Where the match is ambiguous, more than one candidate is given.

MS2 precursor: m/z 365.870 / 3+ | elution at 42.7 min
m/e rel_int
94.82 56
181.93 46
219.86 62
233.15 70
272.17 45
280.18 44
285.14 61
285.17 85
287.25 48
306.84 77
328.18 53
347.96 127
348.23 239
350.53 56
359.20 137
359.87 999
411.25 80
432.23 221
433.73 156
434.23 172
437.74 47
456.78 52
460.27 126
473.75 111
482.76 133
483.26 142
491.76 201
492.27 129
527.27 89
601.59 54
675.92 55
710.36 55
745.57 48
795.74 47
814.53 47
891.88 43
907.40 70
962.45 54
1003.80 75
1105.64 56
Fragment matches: 233.15: y2; 285.17: y5^2; 285.14: b2; 527.27: b4; 432.23: b7^2; 482.76: b8^2; 473.75: b8-H2O^2; 359.87: precursor-H2O^3; 483.26: b8^2 isotope
Ranking: {"HFIEKAHTL": "near certain, 98%"}
Mods: none; Cleavages seen: 4 of 8; Species: Homo sapiens; Order not shown by the fragments: H1-F2, I3-E4, K5-H7

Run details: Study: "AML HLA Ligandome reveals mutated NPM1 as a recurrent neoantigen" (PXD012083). The sample analysed here came from Homo sapiens. Sample conditions: material: peripheral blood mononuclear cells; clinical group: acute myeloid leukemia; extract: HLA-bound peptides (immunoprecipitation). Digestion protocol: none (no protease). The experiment used CID for fragmentation.